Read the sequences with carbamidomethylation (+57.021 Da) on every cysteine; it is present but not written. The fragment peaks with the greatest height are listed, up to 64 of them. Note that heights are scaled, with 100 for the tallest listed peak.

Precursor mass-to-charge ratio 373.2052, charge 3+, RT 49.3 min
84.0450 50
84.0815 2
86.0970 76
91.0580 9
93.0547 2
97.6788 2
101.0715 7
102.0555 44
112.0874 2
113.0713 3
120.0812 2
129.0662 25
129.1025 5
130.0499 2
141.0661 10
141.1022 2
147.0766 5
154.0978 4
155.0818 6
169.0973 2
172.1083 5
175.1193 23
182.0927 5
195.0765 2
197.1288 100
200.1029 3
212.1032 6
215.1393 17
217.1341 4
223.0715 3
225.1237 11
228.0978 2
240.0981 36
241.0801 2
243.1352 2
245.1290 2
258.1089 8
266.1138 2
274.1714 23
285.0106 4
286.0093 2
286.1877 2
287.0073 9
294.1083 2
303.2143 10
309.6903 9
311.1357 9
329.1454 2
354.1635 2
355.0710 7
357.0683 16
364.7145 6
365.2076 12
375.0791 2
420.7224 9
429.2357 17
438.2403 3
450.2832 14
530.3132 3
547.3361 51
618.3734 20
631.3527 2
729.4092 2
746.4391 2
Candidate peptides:
1. ELEQAPFKR: confident
PTMs: none
Molecular formula: C50H80N14O15
Calculated monoisotopic mass: 1116.5928 Da
Intensity explained: 66%
Bond coverage: 7 of 8
Measured neutral mass: 1116.594 Da
Order taken from the database: E1-L2
Interpreted peaks: 84.05 is immonium E-H2O | 84.08 is immonium K-NH3 | 86.10 is immonium L/I | 101.07 is immonium Q | 102.06 is a1 | 112.09 is immonium R-NH3 | 120.08 is immonium F | 141.10 is int(AP-CO) | 169.10 is int(AP) | 172.11 is int(QA-CO) | 175.12 is y1 | 200.10 is int(QA) | 215.14 is a2 | 217.13 is y3-NH3++ | 225.12 is b2-H2O | 240.10 is int(EQ-H2O) | 243.14 is b2 | 245.13 is int(PF) | 258.11 is int(EQ) | 274.17 is y4++ | 286.19 is y2-NH3 | 303.21 is y2 | 309.69 is y5++ | 311.14 is int(EQA-H2O) | 329.15 is int(EQA) | 354.16 is b3-H2O | 365.21 is y6-NH3++ | 429.24 is y7-H2O++ | 438.24 is y7++ | 450.28 is y3 | 530.31 is y4-NH3 | 547.34 is y4 | 618.37 is y5 | 729.41 is y6-NH3 | 746.44 is y6

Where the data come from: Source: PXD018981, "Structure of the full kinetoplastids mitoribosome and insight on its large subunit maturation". Species in the dataset: Leishmania tarentolae and Trypanosoma cruzi cruzi. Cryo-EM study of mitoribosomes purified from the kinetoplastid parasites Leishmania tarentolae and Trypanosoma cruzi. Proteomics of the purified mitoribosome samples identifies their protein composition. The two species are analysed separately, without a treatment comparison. The digest was prepared with trypsin. Instrument: Q Exactive (fragmentation by HCD).